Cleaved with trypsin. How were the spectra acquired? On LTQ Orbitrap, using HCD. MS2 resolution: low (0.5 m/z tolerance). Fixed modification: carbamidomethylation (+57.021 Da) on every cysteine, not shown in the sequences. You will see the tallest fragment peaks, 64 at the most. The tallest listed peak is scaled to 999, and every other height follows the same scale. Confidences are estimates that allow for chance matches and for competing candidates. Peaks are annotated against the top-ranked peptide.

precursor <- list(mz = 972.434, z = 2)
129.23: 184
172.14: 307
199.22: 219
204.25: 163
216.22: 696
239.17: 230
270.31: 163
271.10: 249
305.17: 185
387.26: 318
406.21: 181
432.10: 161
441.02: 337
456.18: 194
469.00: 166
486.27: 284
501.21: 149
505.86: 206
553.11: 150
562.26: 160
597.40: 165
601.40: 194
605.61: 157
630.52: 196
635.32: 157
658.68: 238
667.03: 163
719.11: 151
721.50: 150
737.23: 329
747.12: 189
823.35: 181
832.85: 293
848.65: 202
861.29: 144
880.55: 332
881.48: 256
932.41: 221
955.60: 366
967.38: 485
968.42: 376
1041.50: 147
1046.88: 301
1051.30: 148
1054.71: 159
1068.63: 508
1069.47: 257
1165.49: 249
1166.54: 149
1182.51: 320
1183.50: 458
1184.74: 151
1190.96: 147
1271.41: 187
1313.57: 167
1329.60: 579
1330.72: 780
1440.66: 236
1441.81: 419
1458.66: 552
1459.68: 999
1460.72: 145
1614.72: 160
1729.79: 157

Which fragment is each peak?
y2 +GK: 204.25
y3 +T: 305.17
y6 +NTD: 635.32
y8 +ST: 823.35
y9 +G: 880.55
y9++: 441.02
y10 +S: 967.38
y11 +T: 1068.63
y12 +N: 1182.51
y13 +F: 1329.60
y14 +E: 1458.66
y16 +GV: 1614.72
b2 +SQ: 216.22
b4 +NG: 387.26
b5 +V: 486.27
y1-H2O: 129.23
y12-NH3: 1165.49
y14-H2O: 1440.66
b2-NH3: 199.22
b6-H2O: 597.40
y10 isotope: 968.42
y11 isotope: 1069.47
y12-NH3 isotope: 1166.54

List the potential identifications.
SQNGVEFNTSGSTNTDTGK, 99%

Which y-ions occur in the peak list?
y2, y3, y6, y8, y9, y10, y11, y12, y13, y14 and y16.

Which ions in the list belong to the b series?
b2, b4 and b5.

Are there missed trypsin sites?
Count: 0.